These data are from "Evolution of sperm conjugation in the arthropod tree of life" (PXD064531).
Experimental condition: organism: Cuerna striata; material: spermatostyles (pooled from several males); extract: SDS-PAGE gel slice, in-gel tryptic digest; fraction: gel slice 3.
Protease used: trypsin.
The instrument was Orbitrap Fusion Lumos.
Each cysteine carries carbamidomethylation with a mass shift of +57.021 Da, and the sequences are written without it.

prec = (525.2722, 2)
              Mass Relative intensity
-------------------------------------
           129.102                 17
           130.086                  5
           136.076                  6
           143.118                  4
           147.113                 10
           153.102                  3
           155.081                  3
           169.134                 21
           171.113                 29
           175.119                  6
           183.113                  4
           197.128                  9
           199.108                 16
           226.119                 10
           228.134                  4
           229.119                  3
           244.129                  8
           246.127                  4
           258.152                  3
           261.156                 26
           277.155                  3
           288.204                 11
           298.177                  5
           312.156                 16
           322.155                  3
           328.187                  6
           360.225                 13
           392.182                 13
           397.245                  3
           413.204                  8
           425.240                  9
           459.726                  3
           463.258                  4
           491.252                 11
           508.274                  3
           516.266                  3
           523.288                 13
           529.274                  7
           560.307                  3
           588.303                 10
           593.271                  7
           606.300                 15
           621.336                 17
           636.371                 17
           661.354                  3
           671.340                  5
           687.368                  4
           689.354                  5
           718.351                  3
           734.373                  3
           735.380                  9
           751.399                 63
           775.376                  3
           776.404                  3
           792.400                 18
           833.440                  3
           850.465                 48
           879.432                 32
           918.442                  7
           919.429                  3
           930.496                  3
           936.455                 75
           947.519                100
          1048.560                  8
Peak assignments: 143.118 a2 | 153.102 b2-H2O | 171.113 b2 | 175.119 y1 | 288.204 y2 | 459.726 y9-H2O++ | 516.266 precursor-H2O++ | 621.336 y5 | 718.351 y6-NH3 | 735.380 y6 | 775.376 y7-NH3 | 792.400 y7 | 879.432 y8 | 918.442 y9-H2O | 919.429 y9-NH3 | 936.455 y9
Best hit: IGSGNFGELR
Chance of being right: 99%
Elemental formula: C45H72N14O15
Theoretical neutral mass: 1048.5302 Da
Share of listed intensity explained: 29%